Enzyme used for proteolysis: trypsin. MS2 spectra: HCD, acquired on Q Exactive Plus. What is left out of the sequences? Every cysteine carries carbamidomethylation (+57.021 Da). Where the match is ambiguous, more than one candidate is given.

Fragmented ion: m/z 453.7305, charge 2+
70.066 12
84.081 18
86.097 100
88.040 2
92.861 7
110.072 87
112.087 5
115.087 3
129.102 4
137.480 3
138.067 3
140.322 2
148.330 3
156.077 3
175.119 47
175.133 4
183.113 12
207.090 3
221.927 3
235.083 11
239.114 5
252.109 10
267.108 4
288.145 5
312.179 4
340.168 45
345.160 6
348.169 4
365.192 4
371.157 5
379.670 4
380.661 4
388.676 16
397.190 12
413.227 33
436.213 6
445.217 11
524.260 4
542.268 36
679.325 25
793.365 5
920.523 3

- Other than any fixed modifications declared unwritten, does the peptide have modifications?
  No modification to report.

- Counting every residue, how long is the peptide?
  It contains 7 residues.

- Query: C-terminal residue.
  Arginine (R)

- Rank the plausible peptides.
  * INHETHR (near certain)

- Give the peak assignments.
  86.097 -> immonium L/I; 110.072 -> immonium H; 112.087 -> immonium R-NH3; 175.119 -> y1; 239.114 -> internal-TH; 252.109 -> internal-NH; 267.108 -> internal-HE; 312.179 -> y2; 340.168 -> y5++; 348.169 -> b3-NH3; 365.192 -> b3; 388.676 -> y6-NH3++; 397.190 -> y6++; 413.227 -> y3; 445.217 -> prec-NH3++; 524.260 -> y4-H2O; 542.268 -> y4; 679.325 -> y5; 793.365 -> y6